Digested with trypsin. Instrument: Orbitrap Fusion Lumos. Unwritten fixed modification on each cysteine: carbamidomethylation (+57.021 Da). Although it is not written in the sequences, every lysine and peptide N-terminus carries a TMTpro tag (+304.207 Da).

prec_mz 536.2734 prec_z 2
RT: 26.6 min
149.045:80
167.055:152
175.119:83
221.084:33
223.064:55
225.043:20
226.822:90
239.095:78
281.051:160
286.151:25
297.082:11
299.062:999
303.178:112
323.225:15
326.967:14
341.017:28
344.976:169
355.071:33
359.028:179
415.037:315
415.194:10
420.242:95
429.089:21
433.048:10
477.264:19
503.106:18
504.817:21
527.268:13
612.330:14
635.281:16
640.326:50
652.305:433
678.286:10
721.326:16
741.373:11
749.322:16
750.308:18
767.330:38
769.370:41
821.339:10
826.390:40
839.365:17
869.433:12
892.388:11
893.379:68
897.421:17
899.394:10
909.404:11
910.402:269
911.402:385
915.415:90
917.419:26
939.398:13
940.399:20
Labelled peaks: y1 +R = 175.119, y3 +GA = 303.178, y6 +GYE = 652.305, b1 +N[Deamidated] = 420.242, b2 +G = 477.264, b3 +Y = 640.326, b4 +E = 769.370, b5 +G = 826.390, b6 +A = 897.421, y3-NH3 = 286.151, y4-NH3 = 415.194, y6-NH3 = 635.281, a3 = 612.330, a4 = 741.373, a6 = 869.433, precursor-H2O^2 = 527.268
Interpretation: N[Deamidated]GYEGAR (99%)
Explained intensity: 22%
Backbone bonds with an ion: 6 of 6
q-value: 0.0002
Observed mass: 1070.532 Da